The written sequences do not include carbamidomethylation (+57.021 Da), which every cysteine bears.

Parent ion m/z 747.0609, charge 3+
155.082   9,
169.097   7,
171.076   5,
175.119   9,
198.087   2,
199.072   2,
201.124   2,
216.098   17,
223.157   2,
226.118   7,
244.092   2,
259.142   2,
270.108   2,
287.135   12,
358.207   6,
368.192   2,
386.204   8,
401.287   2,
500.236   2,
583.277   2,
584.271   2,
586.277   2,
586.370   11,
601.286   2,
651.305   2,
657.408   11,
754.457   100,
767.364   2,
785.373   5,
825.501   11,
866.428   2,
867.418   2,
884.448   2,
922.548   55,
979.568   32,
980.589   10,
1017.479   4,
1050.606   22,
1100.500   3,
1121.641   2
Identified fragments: y1 +R 175.119 | y3 +LI 401.287 | y5 +GQ 586.370 | y6 +A 657.408 | y7 +P 754.457 | y8 +A 825.501 | y9 +P 922.548 | y10 +G 979.568 | y11 +A 1050.606 | y12 +A 1121.641 | b3 +SGA 216.098 | b4 +A 287.135 | b5 +V 386.204 | b11 1017.479 | b3-H2O 198.087 | b5-H2O 368.192 | b7-NH3 584.271 | b9-H2O 785.373 | b10-H2O 884.448 | a4 259.142 | a5 358.207 | int GP 155.082 | int PA 169.097 | int TV 201.124 | int AGP 226.118
Hits:
1) SGAAVNTTTVDTAAGPAPAGQLIR, firm
Modified residues: none
Precursor error: +0.2 ppm
Intensity explained: 89%
Neutral mass: 2238.161 Da
Order not shown by the fragments: S1-A3, N6-D11, G20-Q21

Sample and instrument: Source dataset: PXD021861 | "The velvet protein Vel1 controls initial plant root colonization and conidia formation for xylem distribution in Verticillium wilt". The specimen is from Verticillium dahliae JR2. Mycelium grown 72 h in potato dextrose medium; lysate GFP-Trap pull-down, glycine elution, chloroform-methanol precipitation, RapiGest, trypsin digestion, StageTip cleanup; nanoLC on PepMap C18 50 cm column, Q Exactive HF, HCD, label-free quantification. Sample details: strain: JR2; material: mycelium; medium: potato dextrose medium; time: 72 h growth; extract: GFP-Trap affinity pull-down. Peptides were produced with trypsin as the protease. The mass spectrometer was Q Exactive HF. Multiply charged fragments may be listed at their singly charged m/z, since the data were charge-deconvoluted.